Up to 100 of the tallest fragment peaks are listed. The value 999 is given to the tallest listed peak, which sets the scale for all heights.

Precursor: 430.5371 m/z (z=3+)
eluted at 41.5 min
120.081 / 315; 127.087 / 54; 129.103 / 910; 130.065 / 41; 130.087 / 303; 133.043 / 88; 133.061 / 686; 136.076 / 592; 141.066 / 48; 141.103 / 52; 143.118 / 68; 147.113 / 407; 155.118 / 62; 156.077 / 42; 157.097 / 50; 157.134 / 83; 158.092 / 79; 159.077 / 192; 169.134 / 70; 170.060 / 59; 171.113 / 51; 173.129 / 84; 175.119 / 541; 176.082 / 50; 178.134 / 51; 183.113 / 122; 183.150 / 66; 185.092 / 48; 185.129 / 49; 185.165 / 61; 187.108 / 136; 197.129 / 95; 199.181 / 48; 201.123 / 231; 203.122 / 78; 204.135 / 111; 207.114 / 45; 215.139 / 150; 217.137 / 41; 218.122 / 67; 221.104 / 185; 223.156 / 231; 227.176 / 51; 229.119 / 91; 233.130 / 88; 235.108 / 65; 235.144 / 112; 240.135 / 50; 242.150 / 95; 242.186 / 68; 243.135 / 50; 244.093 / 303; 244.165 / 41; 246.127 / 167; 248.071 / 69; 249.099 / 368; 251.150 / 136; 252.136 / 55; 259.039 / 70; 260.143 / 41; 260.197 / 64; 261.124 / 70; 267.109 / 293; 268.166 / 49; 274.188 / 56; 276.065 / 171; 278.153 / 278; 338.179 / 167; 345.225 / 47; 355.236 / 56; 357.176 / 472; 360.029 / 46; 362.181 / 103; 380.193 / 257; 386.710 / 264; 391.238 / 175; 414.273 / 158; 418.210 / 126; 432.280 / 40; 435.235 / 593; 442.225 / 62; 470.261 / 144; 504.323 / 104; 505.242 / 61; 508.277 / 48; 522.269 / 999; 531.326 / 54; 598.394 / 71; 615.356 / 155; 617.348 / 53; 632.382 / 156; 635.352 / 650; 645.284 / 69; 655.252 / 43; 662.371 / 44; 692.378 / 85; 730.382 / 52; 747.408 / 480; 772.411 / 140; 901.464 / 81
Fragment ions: 175.12 -> y1 | 338.18 -> y2 | 435.24 -> y3 | 218.12 -> y3++ | 522.27 -> y4 | 635.35 -> y5 | 772.41 -> y6 | 386.71 -> y6++ | 276.07 -> b2 | 655.25 -> b5 | 158.09 -> y1-NH3 | 418.21 -> y3-NH3 | 505.24 -> y4-NH3 | 617.35 -> y5-H2O | 442.23 -> y7-H2O++ | 248.07 -> a2 | 362.18 -> int IEH-H2O | 380.19 -> int IEH | 133.04 -> imm C(cam) | 136.08 -> imm Y
Plausible peptides:
- DC[Carbamidomethyl]IEHISPYR [very strong]
Mods: carbamidomethylation on C2; Molecular formula: C55H84N16O18S; Error: +1.9 ppm; Explained intensity: 33%; Backbone bonds with an ion: 7 of 9; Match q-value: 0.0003; Precursor neutral mass: 1288.589 Da

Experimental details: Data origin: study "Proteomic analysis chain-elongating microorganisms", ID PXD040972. Experimental condition: organism: Clostridium kluyveri-dominated enrichment culture; material: cell pellet; medium: mineral medium. The enzyme used for digestion was trypsin. The instrument was Q Exactive, and the fragmentation method was HCD.